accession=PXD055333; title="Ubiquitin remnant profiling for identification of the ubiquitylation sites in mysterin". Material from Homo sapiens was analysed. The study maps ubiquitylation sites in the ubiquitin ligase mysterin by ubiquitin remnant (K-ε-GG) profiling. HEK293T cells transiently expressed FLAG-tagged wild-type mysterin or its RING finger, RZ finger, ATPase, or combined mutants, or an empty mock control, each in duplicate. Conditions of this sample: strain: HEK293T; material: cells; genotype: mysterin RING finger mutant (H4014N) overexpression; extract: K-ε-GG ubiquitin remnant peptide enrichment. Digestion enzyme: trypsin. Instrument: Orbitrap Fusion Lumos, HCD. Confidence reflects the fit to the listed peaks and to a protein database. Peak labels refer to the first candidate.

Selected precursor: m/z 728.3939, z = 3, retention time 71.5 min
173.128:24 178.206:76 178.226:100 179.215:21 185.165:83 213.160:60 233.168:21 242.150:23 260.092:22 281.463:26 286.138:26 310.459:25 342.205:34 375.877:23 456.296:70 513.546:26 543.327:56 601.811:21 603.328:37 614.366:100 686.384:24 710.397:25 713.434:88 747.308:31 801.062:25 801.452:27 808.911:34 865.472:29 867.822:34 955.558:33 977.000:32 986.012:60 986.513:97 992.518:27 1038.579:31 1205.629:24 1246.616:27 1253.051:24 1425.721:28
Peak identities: a2 at 185.165, b2 at 213.160, b3 at 342.205, y4 at 456.296, y5 at 543.327, y6 at 614.366, y7 at 713.434, y16-18^2 at 977.000, y16^2 at 986.012, y16^2+i at 986.513
Peptide matches:
#1 LVELLMHNDYK[GG]VASPALR	good, 90%
Chemical formula: C97H159N27O28S
Calculated monoisotopic mass: 2182.1569 Da
Backbone bonds with an ion: 6 of 17
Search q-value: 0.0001
Species: Homo sapiens
Precursor neutral mass: 2182.160 Da
Order not shown by the fragments: L1-V2, L4-K11, P15-R18